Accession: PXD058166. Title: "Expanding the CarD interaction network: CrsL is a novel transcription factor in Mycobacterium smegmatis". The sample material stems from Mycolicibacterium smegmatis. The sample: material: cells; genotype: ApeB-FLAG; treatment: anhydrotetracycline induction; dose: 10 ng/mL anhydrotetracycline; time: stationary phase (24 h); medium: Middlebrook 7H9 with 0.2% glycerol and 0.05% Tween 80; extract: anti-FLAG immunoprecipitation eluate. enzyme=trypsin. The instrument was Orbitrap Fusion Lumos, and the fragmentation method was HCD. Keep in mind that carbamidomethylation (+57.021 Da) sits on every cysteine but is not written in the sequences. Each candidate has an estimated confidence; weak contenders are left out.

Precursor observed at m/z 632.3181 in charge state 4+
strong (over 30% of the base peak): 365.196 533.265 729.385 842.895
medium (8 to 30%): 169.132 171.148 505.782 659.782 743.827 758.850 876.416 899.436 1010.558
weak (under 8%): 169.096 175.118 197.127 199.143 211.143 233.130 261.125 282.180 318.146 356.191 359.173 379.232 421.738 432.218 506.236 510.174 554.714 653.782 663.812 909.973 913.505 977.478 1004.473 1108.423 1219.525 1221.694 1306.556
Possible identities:
1. VVCPDHPGYGHSPLPALPVTQER [0.99]
Mods: only the fixed ones | Calculated mass: 2525.2485 Da | Error: -2.1 ppm | Explained intensity: 81% | Cleavages seen: 12 of 22 | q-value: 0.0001 | Protein: Alpha/beta hydrolase fold protein (bphD, I7FBN9) | Position in protein: 56-78 | Species: Mycolicibacterium smegmatis | Observed mass: 2525.243 Da
Interpreted peaks: {"y1": 175.118, "y3": 432.218, "y4": 533.265, "y6": 729.385, "y6 2+": 365.196, "y7 2+": 421.738, "y8": 913.505, "y9": 1010.558, "y9 2+": 505.782, "y17 2+": 909.973, "b2": 199.143, "b3": 359.173, "b11": 1219.525, "b12": 1306.556, "b12 2+": 653.782, "b14 2+": 758.850, "b14 3+": 506.236, "b16 2+": 842.895, "b17 2+": 899.436, "y6-H2O 2+": 356.191, "a2": 171.148, "int(PA)": 169.096, "int(PV-CO)": 169.132, "int(PV)": 197.127, "int(PL)": 211.143, "int(LPA)": 282.180, "int(PLPA)": 379.232, "int(CPDH)": 510.174}